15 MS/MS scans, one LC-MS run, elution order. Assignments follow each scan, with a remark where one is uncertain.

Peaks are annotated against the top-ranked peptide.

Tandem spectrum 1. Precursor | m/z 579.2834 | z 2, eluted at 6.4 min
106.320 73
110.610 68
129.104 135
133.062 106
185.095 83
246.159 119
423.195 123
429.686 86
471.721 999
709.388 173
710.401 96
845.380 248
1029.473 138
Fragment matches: 185.095 internal-SP, 246.159 y2+, 423.195 y9++, 471.721 y10++, 845.380 y9+, 1029.473 y11+
Rank 1: KSPPGGSGEDAR
Assignment confidence: fairly high
PTMs: none

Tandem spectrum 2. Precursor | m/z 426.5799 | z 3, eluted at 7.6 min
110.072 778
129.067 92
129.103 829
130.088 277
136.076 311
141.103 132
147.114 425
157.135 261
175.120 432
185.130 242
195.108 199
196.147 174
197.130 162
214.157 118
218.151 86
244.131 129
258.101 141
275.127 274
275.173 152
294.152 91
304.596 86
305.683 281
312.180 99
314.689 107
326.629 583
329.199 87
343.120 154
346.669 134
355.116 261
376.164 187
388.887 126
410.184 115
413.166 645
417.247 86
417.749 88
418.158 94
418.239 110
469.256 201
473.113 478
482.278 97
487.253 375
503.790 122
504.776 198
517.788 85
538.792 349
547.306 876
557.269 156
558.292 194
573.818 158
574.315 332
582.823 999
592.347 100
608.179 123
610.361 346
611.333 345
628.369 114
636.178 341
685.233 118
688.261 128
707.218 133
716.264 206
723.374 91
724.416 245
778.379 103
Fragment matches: 157.135 a2+, 175.120 y1+, 185.130 b2+, 329.199 y3+, 388.887 y12+++, 418.239 y8-NH3++, 503.790 y10++, 538.792 y11-NH3++, 547.306 y11++, 573.818 y12-H2O++, 574.315 y12-NH3++, 582.823 y12++
Rank 1: IASGPGRPGRPGR
Assignment confidence: medium
Looks chimeric with: HHPQGYAPDGAK (3+), giving 147.114 y1+, 218.151 y2+, 275.127 b2+, 275.173 y3+, 487.253 y5+, 558.292 y6+, 778.379 y8+

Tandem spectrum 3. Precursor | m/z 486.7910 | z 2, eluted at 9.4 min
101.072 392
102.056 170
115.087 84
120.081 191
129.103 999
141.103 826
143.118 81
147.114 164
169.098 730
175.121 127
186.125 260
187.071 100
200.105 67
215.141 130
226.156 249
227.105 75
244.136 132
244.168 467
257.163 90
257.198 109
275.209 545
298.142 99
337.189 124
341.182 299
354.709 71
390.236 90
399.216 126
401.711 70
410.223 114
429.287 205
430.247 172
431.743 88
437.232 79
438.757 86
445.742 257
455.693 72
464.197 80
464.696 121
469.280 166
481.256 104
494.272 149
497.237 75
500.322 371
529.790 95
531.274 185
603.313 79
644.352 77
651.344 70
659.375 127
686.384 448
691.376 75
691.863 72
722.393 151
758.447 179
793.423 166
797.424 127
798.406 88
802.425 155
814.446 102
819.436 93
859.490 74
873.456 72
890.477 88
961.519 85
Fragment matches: 102.056 immonium E, 129.103 y1-H2O+, 147.114 y1+, 215.141 b2+, 226.156 y2-H2O+, 244.168 y2+, 430.247 y8++, 531.274 y5+, 659.375 y6+, 758.447 y7+, 859.490 y8+
Rank 1: ITVKGETPK
Assignment confidence: fairly high
PTMs: none

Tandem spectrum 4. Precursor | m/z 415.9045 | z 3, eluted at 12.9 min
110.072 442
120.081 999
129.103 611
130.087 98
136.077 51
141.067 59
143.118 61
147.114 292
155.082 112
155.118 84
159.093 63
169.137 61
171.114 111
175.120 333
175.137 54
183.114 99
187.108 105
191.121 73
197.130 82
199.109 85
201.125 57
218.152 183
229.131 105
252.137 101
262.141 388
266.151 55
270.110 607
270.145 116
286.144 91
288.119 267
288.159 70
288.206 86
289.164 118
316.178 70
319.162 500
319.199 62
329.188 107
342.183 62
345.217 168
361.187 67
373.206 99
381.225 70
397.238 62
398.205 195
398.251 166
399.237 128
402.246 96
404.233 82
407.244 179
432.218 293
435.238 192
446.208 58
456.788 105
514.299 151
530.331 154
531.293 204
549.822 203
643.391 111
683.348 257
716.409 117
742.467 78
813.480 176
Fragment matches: 120.081 immonium F, 129.103 y1-H2O+, 130.087 y1-NH3+, 147.114 y1+, 191.121 a2+, 262.141 y2+, 286.144 internal-ADV, 398.251 y7-H2O++, 407.244 y7++, 456.788 y8++, 514.299 y9++, 549.822 y10++, 643.391 y5+, 742.467 y6+, 813.480 y7+
Rank 1: FADVAVKRPDK
Assignment confidence: fairly high
PTMs: none
Looks chimeric with: HPVTPWGKPTK (3+), giving 345.217 y3+, 435.238 b4+, 530.331 y5+, 716.409 y6+

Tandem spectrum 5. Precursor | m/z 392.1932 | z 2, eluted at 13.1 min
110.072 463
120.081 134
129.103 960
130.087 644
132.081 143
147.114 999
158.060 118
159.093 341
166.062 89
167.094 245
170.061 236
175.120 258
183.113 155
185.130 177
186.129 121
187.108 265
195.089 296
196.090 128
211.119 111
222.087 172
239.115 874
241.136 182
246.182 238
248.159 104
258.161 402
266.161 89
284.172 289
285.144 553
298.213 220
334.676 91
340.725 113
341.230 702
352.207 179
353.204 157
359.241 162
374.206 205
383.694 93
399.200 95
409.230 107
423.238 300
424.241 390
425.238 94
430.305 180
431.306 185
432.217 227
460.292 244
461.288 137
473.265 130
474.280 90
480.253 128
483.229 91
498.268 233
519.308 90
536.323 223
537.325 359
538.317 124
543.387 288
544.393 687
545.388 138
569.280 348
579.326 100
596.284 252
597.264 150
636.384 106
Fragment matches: none made
Rank 1: no peptide assigned

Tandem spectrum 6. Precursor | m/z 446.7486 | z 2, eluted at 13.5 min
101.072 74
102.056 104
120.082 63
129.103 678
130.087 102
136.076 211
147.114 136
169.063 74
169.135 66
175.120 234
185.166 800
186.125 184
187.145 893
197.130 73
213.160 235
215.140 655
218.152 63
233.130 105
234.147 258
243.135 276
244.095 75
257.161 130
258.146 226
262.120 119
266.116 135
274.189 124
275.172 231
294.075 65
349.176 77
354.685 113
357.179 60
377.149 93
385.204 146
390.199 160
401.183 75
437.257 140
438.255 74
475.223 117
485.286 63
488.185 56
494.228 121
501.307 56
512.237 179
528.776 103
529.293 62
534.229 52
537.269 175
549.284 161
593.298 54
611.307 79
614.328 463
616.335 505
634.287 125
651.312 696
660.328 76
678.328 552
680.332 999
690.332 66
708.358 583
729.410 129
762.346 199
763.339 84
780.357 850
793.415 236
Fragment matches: 102.056 immonium E, 129.103 y1-H2O+, 130.087 y1-NH3+, 147.114 y1+, 185.166 a2+, 213.160 b2+, 218.152 y2+, 494.228 y4+, 593.298 y5+, 616.335 y6-CH4SO+, 680.332 y6+, 793.415 y7+
Rank 1: VLSVM[Oxidation]EAK
Assignment confidence: fairly high
PTMs: oxidation on M5

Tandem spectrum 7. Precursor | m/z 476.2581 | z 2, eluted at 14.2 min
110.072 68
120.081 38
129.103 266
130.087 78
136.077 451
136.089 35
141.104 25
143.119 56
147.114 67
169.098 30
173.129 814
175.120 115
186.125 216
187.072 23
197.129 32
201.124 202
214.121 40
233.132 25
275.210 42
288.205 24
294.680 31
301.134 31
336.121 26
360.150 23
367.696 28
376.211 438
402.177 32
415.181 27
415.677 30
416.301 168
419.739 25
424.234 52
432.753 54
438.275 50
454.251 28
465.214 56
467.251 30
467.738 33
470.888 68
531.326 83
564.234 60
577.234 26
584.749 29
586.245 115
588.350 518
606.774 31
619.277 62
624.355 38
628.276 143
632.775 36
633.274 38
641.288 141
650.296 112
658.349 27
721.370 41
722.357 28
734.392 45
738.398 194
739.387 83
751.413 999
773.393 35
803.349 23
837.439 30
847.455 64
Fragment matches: 129.103 y1-H2O+, 130.087 y1-NH3+, 136.077 immonium Y, 147.114 y1+, 186.125 a2+, 214.121 b2+, 275.210 y2+, 438.275 y3+, 467.251 precursor-H2O++, 624.355 y4+, 721.370 y5-NH3+, 738.398 y5+
Rank 1: NVNWYKK
Assignment confidence: fairly high
PTMs: none

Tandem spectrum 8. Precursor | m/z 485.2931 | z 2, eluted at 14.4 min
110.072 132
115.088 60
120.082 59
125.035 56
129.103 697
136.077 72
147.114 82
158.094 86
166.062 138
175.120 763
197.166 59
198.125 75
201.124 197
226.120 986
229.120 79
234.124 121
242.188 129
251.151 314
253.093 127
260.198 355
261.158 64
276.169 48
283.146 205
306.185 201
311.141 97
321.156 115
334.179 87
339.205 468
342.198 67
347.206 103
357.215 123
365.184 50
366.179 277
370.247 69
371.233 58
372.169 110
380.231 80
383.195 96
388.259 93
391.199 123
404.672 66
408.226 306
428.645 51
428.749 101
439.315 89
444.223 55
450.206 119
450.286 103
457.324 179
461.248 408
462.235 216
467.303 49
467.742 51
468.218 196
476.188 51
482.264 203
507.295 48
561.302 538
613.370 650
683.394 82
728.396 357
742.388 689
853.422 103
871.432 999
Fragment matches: 158.094 y1-NH3+, 175.120 y1+, 242.188 b2+, 339.205 b3-H2O+, 357.215 b3+, 370.247 y3-NH3+, 428.749 y7++, 613.370 y5+, 728.396 y6+
Rank 1: LKDPELVR
Assignment confidence: low

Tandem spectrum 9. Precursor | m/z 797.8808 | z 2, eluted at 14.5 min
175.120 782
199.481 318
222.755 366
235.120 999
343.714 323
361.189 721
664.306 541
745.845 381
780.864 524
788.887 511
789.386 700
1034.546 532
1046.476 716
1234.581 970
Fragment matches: 175.120 y1+, 361.189 y3+, 664.306 b6+, 745.845 y14-NH3++, 788.887 precursor-H2O++, 789.386 precursor-H2O++ iso1, 1046.476 y10+, 1234.581 b12+
Rank 1: SAAYRDEAVAAEGER
Assignment confidence: medium

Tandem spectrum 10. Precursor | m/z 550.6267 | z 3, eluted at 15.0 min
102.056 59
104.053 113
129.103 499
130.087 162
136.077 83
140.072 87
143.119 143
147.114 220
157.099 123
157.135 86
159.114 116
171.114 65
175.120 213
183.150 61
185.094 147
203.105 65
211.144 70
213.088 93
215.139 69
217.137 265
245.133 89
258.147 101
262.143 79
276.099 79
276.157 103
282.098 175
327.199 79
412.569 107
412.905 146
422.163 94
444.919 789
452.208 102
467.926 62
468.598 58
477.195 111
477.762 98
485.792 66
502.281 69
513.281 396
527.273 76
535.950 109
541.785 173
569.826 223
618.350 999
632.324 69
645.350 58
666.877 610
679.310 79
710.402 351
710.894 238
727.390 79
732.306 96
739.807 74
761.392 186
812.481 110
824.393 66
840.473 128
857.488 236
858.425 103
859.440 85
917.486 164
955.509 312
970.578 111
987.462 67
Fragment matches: 102.056 a1+, 175.120 y1+, 203.105 a2+, 213.088 b2-H2O+, 327.199 y6++, 444.919 y13+++, 477.762 y9++, 513.281 y10++, 569.826 y11++, 618.350 y12++, 666.877 y13++, 710.402 y14++
Rank 1: ETSPPLATAEGAPPRR
Assignment confidence: high
PTMs: none

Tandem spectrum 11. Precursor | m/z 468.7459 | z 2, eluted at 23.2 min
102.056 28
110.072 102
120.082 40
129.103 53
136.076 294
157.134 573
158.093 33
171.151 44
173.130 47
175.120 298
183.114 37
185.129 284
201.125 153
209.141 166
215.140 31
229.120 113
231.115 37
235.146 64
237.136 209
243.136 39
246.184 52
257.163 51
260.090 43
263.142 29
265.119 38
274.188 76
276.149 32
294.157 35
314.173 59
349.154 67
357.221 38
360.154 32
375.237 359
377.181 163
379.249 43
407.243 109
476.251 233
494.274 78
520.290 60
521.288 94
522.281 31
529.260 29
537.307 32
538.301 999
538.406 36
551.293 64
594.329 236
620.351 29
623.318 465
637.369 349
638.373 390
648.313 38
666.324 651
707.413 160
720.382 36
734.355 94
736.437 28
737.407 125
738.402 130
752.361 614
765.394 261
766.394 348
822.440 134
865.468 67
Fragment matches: 102.056 immonium E, 120.082 immonium F, 157.134 a2+, 158.093 y1-NH3+, 175.120 y1+, 185.129 b2+, 314.173 b3+, 360.154 y3-NH3+, 377.181 y3+, 476.251 y4+, 623.318 y5+, 734.355 y6-H2O+, 752.361 y6+
Rank 1: ALEFVSDR
Assignment confidence: fairly high
PTMs: none
Looks chimeric with: HVGLSGDVVYTVR (3+), giving 237.136 b2+, 274.188 y2+, 294.157 b3+, 375.237 y3+, 407.243 b4+, 494.274 b5+, 538.301 y4+, 551.293 b6+, 637.369 y5+, 666.324 b7+, 736.437 y6+, 765.394 b8+

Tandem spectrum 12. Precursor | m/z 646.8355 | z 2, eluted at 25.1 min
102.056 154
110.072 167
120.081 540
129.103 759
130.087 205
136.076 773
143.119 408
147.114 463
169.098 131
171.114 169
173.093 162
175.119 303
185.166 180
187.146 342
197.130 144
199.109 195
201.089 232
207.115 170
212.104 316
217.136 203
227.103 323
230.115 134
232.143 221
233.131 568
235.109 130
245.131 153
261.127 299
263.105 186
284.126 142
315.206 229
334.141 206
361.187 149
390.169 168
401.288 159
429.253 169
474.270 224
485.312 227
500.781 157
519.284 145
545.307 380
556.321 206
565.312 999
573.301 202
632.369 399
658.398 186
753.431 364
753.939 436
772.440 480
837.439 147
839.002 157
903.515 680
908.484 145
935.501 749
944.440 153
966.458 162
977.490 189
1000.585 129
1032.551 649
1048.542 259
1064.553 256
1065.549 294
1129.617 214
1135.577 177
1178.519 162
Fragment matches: 120.081 immonium F, 129.103 y1-H2O+, 130.087 y1-NH3+, 147.114 y1+, 217.136 a2+, 245.131 b2+, 315.206 y3+, 573.301 y11++, 1048.542 y10+
Rank 1: FPATDTPTFPAK
Assignment confidence: fairly high
PTMs: none
Looks chimeric with: GTAEYNLALGER (2+), giving 175.119 y1+, 230.115 b3+, 361.187 y3+, 474.270 y4+, 545.307 y5+, 658.398 y6+, 772.440 y7+, 935.501 y8+, 1064.553 y9+

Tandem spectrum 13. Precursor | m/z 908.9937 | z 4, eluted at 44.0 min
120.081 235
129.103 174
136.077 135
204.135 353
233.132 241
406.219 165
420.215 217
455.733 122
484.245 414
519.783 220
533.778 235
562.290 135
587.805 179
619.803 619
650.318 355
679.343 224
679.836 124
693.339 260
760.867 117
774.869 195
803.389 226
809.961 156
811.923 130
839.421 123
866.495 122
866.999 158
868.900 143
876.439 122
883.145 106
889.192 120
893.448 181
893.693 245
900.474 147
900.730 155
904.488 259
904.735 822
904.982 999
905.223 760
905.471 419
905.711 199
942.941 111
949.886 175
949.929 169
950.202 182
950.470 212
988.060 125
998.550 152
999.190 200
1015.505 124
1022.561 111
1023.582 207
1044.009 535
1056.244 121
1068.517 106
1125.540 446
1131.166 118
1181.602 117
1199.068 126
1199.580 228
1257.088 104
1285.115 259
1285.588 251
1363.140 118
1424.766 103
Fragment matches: none made
Rank 1: none found

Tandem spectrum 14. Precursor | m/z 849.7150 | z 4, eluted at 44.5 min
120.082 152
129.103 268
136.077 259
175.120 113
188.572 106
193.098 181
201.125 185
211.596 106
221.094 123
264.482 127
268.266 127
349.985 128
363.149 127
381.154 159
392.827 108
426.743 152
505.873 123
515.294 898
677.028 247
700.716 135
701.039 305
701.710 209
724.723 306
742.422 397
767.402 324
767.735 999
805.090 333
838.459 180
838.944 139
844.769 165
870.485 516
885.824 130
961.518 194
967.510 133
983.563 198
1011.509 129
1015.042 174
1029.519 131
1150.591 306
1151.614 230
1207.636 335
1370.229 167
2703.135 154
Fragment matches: 175.120 y1+, 381.154 b3+, 426.743 y8-H2O++, 515.294 y5+, 677.028 b18+++, 700.716 b19+++, 742.422 y7+, 767.402 b21+++, 805.090 b22+++, 870.485 y8+, 983.563 y9+, 1015.042 b18++, 1150.591 b21++
Rank 1: NEHPQTLALILGHLHPEQAAELLQNLPSGVR
Assignment confidence: fairly high
PTMs: none

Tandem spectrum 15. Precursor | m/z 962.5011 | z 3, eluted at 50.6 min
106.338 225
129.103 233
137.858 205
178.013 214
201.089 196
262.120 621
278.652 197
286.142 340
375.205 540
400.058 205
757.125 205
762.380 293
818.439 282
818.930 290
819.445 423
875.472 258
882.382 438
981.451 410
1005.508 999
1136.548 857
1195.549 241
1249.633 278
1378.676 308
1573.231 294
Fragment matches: none made
Rank 1: unknown

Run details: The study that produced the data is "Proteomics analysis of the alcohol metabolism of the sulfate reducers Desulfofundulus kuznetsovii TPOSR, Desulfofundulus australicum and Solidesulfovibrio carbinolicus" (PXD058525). Sample details: material: cells; genotype: wild type; treatment: electron donor: methanol; dose: 20 mM; medium: sulfate basal medium with cobalt and vitamin B12; time: mid-exponential phase. Enzymatic digestion was performed using trypsin. Peptides were fragmented with HCD and the spectra were recorded on Orbitrap Exploris 480.